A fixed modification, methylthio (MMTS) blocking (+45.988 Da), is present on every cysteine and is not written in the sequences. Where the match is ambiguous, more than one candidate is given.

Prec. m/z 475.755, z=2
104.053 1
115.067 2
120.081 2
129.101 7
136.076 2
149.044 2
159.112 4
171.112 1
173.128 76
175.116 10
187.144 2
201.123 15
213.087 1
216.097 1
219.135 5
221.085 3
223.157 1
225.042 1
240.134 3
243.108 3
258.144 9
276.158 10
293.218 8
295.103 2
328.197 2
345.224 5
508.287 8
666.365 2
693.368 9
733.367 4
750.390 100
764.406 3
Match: SLGGQYGIR
Assignment confidence: 98%
Runners-up: none in contention
Molecular formula: C41H67N13O13; Bond coverage: 5 of 8; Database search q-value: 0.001; Precursor neutral mass: 949.495 Da; Residues the ladder does not order: S1-L2, G4-Q5, G7-I8
Matched peaks:
104.053 1 ?
115.067 2 ?
120.081 2 ?
129.101 7 ?
136.076 2 Imm-Y
149.044 2 ?
159.112 4 ?
171.112 1 internal LG
173.128 76 a2
175.116 10 y1
187.144 2 ?
201.123 15 b2
213.087 1 ?
216.097 1 ?
219.135 5 ?
221.085 3 ?
223.157 1 ?
225.042 1 ?
240.134 3 b3-H2O
243.108 3 internal GGQ
258.144 9 b3
276.158 10 ?
293.218 8 ?
295.103 2 ?
328.197 2 y3-NH3
345.224 5 y3
508.287 8 y4
666.365 2 ?
693.368 9 y6
733.367 4 y7-NH3
750.390 100 y7
764.406 3 ?

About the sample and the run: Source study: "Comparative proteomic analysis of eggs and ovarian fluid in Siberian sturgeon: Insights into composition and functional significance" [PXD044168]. Sample species: Acipenser baerii. Proteins were cut into peptides with trypsin. Measurements were performed with Orbitrap Exploris 480 as the instrument.